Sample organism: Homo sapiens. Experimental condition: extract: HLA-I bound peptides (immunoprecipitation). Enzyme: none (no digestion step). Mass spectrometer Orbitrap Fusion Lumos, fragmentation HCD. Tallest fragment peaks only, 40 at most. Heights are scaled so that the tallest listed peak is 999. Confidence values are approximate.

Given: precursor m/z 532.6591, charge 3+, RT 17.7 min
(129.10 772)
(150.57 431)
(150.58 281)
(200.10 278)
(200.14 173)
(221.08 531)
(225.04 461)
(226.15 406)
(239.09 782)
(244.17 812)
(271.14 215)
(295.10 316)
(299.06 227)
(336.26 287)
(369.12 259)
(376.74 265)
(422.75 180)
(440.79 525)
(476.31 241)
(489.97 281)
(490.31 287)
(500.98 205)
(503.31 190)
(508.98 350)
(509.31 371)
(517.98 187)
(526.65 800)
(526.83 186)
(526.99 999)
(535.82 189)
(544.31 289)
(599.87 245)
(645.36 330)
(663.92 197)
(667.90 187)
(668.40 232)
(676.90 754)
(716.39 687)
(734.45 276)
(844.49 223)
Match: AGAAKKPKKATGAATPK (99%)
Mods: none | Formula: C70H126N22O20 | Monoisotopic mass: 1594.9519 Da | Precursor mass error: +2.3 ppm | From protein: Histone H1.4 (H1-4, P10412) | Protein positions: 132-148 | Taxon: Homo sapiens | Measured neutral mass: 1594.955 Da
Labelled peaks:
p-H2O^3+ 13C 526.99
y2 244.17
p-H2O^3+ 526.65
y1-H2O 129.10
b15^2+ 676.90
y8 716.39
b9^2+ 440.79
y2-H2O 226.15
y16^3+ 13C 509.31
y16^3+ 508.98
y7 645.36
y6 544.31
y15^3+ 13C 490.31
y15^3+ 489.97
b3 200.10
y15^2+ 734.45
b8^2+ 376.74
b10^2+ 476.31
b15-H2O^2+ 13C 668.40
y9 844.49
b4 271.14
b15-H2O^2+ 667.90
b11^2+ 526.83
y9^2+ 422.75
internal-AK 200.14